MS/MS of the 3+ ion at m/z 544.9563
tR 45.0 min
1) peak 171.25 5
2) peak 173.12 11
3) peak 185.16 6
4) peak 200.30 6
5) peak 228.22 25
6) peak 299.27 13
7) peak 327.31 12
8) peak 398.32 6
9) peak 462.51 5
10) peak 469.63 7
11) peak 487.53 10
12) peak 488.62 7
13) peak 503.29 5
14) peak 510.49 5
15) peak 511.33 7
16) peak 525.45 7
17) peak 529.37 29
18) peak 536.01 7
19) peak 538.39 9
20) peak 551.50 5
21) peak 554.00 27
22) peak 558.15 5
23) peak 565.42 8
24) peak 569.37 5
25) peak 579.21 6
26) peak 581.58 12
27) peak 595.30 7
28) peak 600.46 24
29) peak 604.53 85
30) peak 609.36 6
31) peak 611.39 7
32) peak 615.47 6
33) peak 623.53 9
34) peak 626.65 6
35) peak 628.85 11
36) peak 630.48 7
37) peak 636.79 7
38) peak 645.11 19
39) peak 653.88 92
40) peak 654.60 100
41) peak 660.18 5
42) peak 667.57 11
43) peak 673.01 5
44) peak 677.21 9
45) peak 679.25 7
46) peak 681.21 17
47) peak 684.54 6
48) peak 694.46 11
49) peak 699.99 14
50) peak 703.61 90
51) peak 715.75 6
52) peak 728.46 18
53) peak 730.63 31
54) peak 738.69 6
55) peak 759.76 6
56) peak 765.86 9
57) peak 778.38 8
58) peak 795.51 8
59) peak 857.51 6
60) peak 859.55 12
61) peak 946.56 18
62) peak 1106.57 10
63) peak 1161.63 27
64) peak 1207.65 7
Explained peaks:
  228.22 b3
  299.27 a4
  327.31 b4
  398.32 a5
  511.33 y5-H2O
  529.37 y5
  554.00 y10++
  600.46 y6
  604.53 y11++
  636.79 b13++
  645.11 y12-H2O++
  653.88 y12++
  694.46 y13-H2O++
  703.61 y13++
  728.46 y7
  859.55 y8
  946.56 y9
  1106.57 y10
  1207.65 y11
Top candidate: GGLVVTC(+57.02)SMKAPASVR - firm
Error: -1.0 ppm; Intensity explained: 52%; Source protein: Cytochrome b-c1 complex subunit Rieske, mitochondrial (UQCRFS1, A0A6J0V2W8); Position in protein: 54-69; Organism: Pogona vitticeps; Measured neutral mass: 1631.847 Da; Residues whose order the peaks leave open: G1-L3, P12-A13, S14-R16

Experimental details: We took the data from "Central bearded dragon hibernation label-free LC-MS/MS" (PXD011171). Source organism: Pogona vitticeps. The sample was digested using trypsin. Instrument used: Orbitrap Fusion Lumos. Low-resolution MS/MS; allow 0.5 m/z on fragment masses.